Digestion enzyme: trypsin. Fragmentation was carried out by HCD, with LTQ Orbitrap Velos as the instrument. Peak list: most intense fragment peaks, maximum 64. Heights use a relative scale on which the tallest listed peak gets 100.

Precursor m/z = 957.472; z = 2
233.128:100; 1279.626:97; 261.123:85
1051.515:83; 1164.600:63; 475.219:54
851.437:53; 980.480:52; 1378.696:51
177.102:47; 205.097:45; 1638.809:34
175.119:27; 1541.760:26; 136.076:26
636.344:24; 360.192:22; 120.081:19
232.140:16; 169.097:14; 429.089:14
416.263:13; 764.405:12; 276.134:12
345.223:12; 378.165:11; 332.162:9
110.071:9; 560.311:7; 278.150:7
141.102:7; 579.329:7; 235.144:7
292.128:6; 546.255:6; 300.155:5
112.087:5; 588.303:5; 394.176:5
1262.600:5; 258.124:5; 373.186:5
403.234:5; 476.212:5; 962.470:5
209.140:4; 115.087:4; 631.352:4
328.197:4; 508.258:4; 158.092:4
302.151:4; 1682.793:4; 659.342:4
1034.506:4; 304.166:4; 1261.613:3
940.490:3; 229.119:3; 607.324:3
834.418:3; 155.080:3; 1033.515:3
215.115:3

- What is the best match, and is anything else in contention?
  GFAPYVDLAESQGYALGR (99%)

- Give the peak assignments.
  233.128 is PY-28 internal | 1279.626 is y12 | 261.123 is PY internal | 1051.515 is y10 | 1164.600 is y11 | 475.219 is PYVD internal | 851.437 is y8 | 980.480 is y9 | 1378.696 is y13 | 177.102 is a2 | 205.097 is b2 | 1638.809 is y15 | 175.119 is y1 | 1541.760 is y14 | 136.076 is Imm-Y | 636.344 is y6 | 360.192 is PYV internal | 120.081 is Imm-F | 232.140 is y2 | 169.097 is AP internal | 416.263 is y4 | 764.405 is y7 | 276.134 is b3 | 345.223 is y3 | 378.165 is YVD internal | 332.162 is APY internal | 141.102 is AP-28 internal | 579.329 is y5 | 292.128 is GYA internal | 300.155 is DLA internal | 112.087 is Imm-R-17 | 588.303 is PYVDL internal | 1262.600 is y12-17 | 258.124 is b3-18 | 373.186 is b4 | 962.470 is y9-18 | 328.197 is y3-17 | 158.092 is y1-17 | 1682.793 is b16 | 659.342 is PYVDLA internal | 1261.613 is y12-18 | 229.119 is DL internal | 834.418 is y8-17 | 1033.515 is y10-18 | 215.115 is y2-17

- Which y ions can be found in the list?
  y1, y2, y3, y4, y5, y6, y7, y8, y9, y10, y11, y12, y13, y14 and y15.

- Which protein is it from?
  Ribonuclease J (rnj, A0A6C0UW94), residues 418 to 435.

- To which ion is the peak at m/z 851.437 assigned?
  At m/z 851.437 the ion is y8, which denotes the last 8 residues (SQGYALGR), charge 1+.

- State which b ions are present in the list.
  b2, b3, b4 and b16.